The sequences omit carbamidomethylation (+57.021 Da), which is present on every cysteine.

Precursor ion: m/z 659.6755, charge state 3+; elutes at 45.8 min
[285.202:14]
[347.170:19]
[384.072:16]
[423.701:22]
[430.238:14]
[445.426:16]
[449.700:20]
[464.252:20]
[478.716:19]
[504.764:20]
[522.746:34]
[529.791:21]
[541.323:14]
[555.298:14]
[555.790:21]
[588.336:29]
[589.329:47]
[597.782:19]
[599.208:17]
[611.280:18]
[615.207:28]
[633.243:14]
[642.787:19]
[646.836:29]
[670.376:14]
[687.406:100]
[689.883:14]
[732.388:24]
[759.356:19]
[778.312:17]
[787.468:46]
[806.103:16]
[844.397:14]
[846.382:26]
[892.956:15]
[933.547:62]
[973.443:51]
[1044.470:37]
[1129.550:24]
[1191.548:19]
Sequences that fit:
  VIAACGN(+0.98)GTAGAFVVEALQK	65%
Measured neutral mass: 1976.005 Da
Fragment ions: 347.170 [internal AGAF], 588.336 [y(5)], 670.376 [y(6)-NH3], 687.406 [y(6)], 933.547 [y(8)], 973.443 [b(11)], 1044.470 [b(12)], 1191.548 [b(13)]

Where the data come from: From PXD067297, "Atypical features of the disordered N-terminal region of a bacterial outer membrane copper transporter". Material from Caulobacter vibrioides NA1000 was analysed. Conditions of this sample: strain: NA1000; medium: PYE. Proteins were subjected to digestion with trypsin. Acquired on timsTOF Pro.